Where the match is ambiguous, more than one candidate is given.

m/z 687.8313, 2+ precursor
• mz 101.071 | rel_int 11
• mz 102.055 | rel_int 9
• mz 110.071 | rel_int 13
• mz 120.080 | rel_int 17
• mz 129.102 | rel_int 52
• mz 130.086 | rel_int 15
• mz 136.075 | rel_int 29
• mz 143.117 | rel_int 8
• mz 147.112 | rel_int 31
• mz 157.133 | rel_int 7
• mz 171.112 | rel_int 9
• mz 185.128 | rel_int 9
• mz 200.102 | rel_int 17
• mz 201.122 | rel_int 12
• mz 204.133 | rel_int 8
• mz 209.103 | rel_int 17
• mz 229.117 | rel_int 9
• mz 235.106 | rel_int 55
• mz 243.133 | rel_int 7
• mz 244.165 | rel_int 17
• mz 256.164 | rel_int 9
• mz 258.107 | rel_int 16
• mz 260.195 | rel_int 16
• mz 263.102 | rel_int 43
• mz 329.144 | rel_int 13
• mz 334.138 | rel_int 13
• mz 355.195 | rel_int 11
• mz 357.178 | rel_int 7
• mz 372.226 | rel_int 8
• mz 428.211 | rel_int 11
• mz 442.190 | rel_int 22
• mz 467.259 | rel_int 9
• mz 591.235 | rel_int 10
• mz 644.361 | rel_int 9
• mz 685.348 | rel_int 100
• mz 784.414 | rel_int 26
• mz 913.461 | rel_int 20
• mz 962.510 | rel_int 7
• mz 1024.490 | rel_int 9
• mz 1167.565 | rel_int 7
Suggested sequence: DFAQEVPTDQPK
Estimated confidence: confident
Elemental formula: C60H91N15O22; Calculated mass: 1373.6463 Da; Mass error: +1.3 ppm; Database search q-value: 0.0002; Observed mass: 1373.648 Da; Order not shown by the fragments: D1-F2, P7-D9
Peak annotations: immonium Q (101.071), immonium E (102.055), immonium F (120.080), y1-18 (129.102), y1-17 (130.086), y1 (147.112), internal AQ (200.102), internal EV-28 (201.122), internal EV (229.117), a2 (235.106), y2 (244.165), internal QE (258.107), b2 (263.102), internal AQE (329.144), b3 (334.138), y3-17 (355.195), internal QEV (357.178), y3 (372.226), internal AQEV (428.211), internal PTDQ (442.190), b5 (591.235), y6 (685.348), y7 (784.414), y8 (913.461), y9-17 (1024.490)

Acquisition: The protein sample was treated with trypsin for digestion. Fragment spectra were generated by HCD and measured on Q Exactive Plus.